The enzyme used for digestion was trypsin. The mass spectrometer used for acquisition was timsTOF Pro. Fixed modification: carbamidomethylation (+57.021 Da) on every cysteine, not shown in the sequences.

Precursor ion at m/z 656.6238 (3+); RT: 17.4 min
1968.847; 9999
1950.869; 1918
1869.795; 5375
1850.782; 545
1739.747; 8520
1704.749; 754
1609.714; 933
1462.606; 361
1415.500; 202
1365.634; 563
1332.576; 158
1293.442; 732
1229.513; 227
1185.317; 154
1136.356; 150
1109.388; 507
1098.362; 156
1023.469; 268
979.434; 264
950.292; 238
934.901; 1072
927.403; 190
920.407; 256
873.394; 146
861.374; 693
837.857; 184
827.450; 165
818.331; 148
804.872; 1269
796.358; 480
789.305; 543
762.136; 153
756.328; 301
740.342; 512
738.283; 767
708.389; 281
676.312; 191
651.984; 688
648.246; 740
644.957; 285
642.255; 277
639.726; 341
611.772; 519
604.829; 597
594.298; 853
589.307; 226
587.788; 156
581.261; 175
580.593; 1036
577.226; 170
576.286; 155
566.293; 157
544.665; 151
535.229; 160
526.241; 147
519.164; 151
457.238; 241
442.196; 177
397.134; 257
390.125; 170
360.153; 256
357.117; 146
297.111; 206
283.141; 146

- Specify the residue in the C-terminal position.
  The residue is lysine (K).

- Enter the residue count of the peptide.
  The peptide has 16 residues.

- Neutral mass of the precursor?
  1966.850 Da, found by subtracting 1.00728 from the m/z and multiplying the difference by 3.

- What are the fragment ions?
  [(457.238, "y3"), (594.298, "y4"), (526.241, "y8^2+"), (1365.634, "y11"), (740.342, "y12^2+"), (804.872, "y13^2+"), (1739.747, "y14"), (580.593, "y14^3+"), (934.901, "y15^2+"), (360.153, "b3"), (789.305, "b7"), (756.328, "b13^2+"), (837.857, "b14^2+"), (576.286, "y4-H2O"), (796.358, "y13-NH3^2+"), (861.374, "y14-H2O^2+"), (1850.782, "y15-H2O")]

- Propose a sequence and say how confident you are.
  VEMENADKDDNIHYFK (0.99)